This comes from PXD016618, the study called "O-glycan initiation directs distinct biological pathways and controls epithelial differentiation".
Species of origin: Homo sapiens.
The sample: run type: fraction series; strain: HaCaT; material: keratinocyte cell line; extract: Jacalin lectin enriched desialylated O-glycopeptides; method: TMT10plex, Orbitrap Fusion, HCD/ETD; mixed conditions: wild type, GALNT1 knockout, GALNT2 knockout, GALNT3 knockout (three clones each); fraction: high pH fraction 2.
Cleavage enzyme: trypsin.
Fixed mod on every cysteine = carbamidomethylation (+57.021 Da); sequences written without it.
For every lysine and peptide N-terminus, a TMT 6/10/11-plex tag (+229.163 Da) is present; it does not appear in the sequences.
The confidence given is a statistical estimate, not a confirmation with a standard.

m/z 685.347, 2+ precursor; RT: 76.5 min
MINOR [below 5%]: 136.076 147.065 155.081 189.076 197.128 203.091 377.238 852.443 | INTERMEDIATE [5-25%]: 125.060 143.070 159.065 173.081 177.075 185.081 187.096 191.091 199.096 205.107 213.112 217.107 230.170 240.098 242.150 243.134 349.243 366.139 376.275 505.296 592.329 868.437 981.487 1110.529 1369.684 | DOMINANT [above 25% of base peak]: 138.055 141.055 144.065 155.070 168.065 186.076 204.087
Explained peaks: 377.24 -> b1 | 505.30 -> b2 | 592.33 -> b3 | 852.44 -> b5 | 981.49 -> b6 | 1110.53 -> b7 | 242.15 -> y2-H2O | 243.13 -> y2-NH3 | 349.24 -> a1 | 1369.68 -> precursor | 136.08 -> imm. Y | 230.17 -> intact tag
Peptide call: FQSPYEEQL
Probability correct: 0.85
Other contenders: other, 0.15
PTMs: only the fixed ones; Monoisotopic mass: 1368.6764 Da; Matched intensity: 14%; Cleavages seen: 6 of 8; Protein's organism: Homo sapiens; Order taken from the database: P4-Y5, Q8-L9